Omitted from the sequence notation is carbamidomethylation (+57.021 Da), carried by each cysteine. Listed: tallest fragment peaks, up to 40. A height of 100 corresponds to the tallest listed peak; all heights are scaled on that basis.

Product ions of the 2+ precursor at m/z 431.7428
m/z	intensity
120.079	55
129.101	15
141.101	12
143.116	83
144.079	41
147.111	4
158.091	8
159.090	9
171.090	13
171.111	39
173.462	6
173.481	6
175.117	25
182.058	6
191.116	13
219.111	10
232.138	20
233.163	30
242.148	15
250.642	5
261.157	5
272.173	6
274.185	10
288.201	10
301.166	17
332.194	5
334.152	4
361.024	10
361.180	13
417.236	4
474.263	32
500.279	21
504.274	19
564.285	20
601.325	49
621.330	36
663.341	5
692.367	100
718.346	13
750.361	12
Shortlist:
1. AVAFLEGR, 0.99
PTMs: none | Molecular formula: C39H63N11O11 | Monoisotopic mass: 861.4709 Da | Precursor error: +0.2 ppm | Explained intensity: 61% | Bond coverage: 6 of 7 | Residues whose order the peaks leave open: A1-V2
Peak annotations:
120.079	55	imm F
129.101	15	?
141.101	12	?
143.116	83	a2
144.079	41	?
147.111	4	?
158.091	8	y1-NH3
159.090	9	?
171.090	13	?
171.111	39	b2
173.462	6	?
173.481	6	?
175.117	25	y1
182.058	6	?
191.116	13	AF-CO internal
219.111	10	AF internal
232.138	20	y2
233.163	30	FL-CO internal
242.148	15	b3
250.642	5	?
261.157	5	FL internal
272.173	6	?
274.185	10	?
288.201	10	?
301.166	17	?
332.194	5	AFL internal
334.152	4	?
361.024	10	?
361.180	13	y3
417.236	4	?
474.263	32	y4
500.279	21	?
504.274	19	?
564.285	20	?
601.325	49	?
621.330	36	y5
663.341	5	?
692.367	100	y6
718.346	13	?
750.361	12	?

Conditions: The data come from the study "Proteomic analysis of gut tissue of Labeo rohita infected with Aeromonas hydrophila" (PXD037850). The sample under study is from Labeo rohita. SDS lysis, FASP trypsin digestion, C18 tip cleanup; 1 ug peptides on Easy-nLC 1200 with Orbitrap Fusion, 120 min gradient, DDA, label-free quantification. Digestion enzyme: trypsin. Spectra were recorded on Orbitrap Fusion using HCD fragmentation.